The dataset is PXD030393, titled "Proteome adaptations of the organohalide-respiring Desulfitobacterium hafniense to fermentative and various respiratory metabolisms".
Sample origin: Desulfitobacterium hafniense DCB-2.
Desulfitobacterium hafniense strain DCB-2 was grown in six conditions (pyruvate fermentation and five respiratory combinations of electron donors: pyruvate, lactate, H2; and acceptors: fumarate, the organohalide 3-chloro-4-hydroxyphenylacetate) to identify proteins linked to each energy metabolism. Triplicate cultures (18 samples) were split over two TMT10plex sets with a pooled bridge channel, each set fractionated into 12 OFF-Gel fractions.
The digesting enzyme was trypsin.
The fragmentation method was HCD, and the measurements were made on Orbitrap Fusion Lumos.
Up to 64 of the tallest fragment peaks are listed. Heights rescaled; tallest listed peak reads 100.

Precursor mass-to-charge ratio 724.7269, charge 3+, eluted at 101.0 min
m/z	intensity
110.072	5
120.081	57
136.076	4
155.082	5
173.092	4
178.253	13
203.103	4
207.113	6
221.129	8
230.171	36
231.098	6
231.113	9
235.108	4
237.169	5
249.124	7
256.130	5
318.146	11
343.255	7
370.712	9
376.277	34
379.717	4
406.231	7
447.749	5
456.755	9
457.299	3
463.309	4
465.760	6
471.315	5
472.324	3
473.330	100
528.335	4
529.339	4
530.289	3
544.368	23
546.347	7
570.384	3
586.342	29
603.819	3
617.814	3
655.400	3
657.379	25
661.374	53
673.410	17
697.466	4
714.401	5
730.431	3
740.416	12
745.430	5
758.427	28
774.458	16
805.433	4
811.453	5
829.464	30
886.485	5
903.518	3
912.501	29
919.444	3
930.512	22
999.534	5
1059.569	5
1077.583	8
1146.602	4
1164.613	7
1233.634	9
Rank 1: [+229.1629]-LQDATATFSSFTEAPK[+229.1629] - very strong
Modified residues: a TMT 6/10/11-plex tag on the N-terminus and a TMT 6/10/11-plex tag on K16
Molecular formula: C92[13C]8H156N20[15N]2O31
Calculated monoisotopic mass: 2171.1516 Da
Precursor error: +3.3 ppm
Intensity explained: 74%
Bonds covered: 14 of 15
Protein match: Pyridoxamine 5'-phosphate oxidase-related FMN-binding (Dhaf_2119, B8FS17)
Protein positions: 112-127
Precursor neutral mass: 2171.159 Da
Order not shown by the fragments: S10-F11
Identified fragments: F immonium 120.08; int(AT-H2O) 155.08; int(AT) 173.09; int(TE-CO) 203.10; int(FS-CO) 207.11; int(TF-CO) 221.13; intact tag 230.17; int(TE) 231.10; int(TF-H2O) 231.11; int(FS) 235.11; y2++ 237.17; int(TF) 249.12; b1 343.26; y1 376.28; b2 471.32; y2 473.33; y3 544.37; b3 586.34; y4-H2O 655.40; b4 657.38; y4 673.41; a5 730.43; b5-H2O 740.42; b5 758.43; y5 774.46; b6-H2O 811.45; b6 829.46; y6-H2O 903.52; b7-H2O 912.50; b7 930.51; b8-H2O 1059.57; b8 1077.58; b9-H2O 1146.60; b9 1164.61; b10-H2O 1233.63